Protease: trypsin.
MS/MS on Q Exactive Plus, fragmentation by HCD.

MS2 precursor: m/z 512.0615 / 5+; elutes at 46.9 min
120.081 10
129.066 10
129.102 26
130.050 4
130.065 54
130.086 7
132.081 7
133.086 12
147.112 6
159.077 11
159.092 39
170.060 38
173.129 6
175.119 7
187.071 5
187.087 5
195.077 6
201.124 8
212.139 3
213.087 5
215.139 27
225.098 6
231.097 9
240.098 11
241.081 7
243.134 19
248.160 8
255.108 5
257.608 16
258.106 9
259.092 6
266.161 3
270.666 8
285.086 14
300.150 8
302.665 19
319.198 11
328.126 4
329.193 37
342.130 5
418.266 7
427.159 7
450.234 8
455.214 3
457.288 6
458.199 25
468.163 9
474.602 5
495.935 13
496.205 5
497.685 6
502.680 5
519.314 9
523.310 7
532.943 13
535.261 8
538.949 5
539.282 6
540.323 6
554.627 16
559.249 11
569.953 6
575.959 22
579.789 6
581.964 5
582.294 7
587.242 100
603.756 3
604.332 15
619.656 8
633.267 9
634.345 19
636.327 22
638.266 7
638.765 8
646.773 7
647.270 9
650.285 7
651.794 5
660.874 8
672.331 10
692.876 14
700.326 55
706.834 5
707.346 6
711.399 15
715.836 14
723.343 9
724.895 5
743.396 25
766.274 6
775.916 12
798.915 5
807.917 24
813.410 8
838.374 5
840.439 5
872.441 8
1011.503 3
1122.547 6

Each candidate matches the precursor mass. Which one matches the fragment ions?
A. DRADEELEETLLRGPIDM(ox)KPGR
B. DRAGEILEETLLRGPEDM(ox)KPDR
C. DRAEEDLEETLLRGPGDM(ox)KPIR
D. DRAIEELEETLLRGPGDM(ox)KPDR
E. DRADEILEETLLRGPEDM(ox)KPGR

DRADEILEETLLRGPEDM(ox)KPGR (E).

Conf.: firm, 99%
Peak labels: y1 (175.119), y3 (329.193), y4 (457.288), y5^2 (302.665), y10^2 (579.789), y11^2 (636.327), y12^2 (692.876), y13^2 (743.396), y13^3 (495.935), y14^2 (807.917), y14^3 (538.949), y15^2 (872.441), y15^3 (581.964), y16^3 (619.656), b4 (458.199), b5 (587.242), b6 (700.326), b7 (813.410), y5-CH4SO (540.323), y5-CH4SO^2 (270.666), y11-CH4SO^2 (604.332), y12-CH4SO^2 (660.874), y13-CH4SO^2 (711.399), y14-CH4SO^2 (775.916), y14-H2O^2 (798.915), y15-CH4SO^2 (840.439), b2-NH3 (255.108), a5 (559.249), a6 (672.331), PED internal (342.130), y14^3 isotope (539.282), y15^3 isotope (582.294)